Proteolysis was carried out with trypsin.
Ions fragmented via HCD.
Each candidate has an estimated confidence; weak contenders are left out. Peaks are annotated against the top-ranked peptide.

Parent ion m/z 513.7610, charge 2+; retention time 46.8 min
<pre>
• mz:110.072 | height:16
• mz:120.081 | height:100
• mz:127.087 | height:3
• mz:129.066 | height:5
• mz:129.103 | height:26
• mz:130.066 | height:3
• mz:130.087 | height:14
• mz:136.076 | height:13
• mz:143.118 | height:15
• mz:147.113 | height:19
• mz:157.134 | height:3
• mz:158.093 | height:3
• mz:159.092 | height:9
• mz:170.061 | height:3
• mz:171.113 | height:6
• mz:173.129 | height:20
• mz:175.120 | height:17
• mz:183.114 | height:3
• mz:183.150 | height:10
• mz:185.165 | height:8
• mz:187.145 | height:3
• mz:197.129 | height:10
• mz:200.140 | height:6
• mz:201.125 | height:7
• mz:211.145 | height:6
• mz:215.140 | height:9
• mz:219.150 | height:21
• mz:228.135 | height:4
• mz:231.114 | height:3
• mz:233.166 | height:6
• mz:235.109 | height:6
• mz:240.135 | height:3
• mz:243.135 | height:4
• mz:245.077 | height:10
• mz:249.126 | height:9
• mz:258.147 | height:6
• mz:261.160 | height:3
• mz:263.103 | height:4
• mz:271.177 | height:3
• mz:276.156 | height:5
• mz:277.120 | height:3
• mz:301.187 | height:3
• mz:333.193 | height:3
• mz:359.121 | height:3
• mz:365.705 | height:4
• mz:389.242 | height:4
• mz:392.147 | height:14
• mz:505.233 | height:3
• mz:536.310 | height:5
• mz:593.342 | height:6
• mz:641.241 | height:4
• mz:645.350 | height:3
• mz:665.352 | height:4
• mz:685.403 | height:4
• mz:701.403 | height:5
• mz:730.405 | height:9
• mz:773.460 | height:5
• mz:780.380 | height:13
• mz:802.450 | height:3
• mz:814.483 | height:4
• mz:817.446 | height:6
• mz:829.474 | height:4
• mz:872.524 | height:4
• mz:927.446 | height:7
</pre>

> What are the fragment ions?
120.081 (imm F), 129.103 (y1-H2O), 130.087 (y1-NH3), 147.113 (y1), 219.150 (a2), 258.147 (y2-H2O), 276.156 (y2), 389.242 (y3), 392.147 (int. FDE), 505.233 (int. DEFL), 536.310 (y4), 665.352 (y5), 780.380 (y6), 927.446 (y7)

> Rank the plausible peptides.
VFDEFLEK - 99%

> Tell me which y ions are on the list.
y1, y2, y3, y4, y5, y6 and y7.

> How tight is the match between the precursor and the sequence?
The computed m/z is 513.7608; the error is therefore +0.5 ppm.

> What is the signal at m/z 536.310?
That's y4 at m/z 536.310, in other words the last 4 residues (FLEK), charge 1+.

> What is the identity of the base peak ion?
m/z 120.081 is assigned as imm F, that is, the immonium ion of phenylalanine.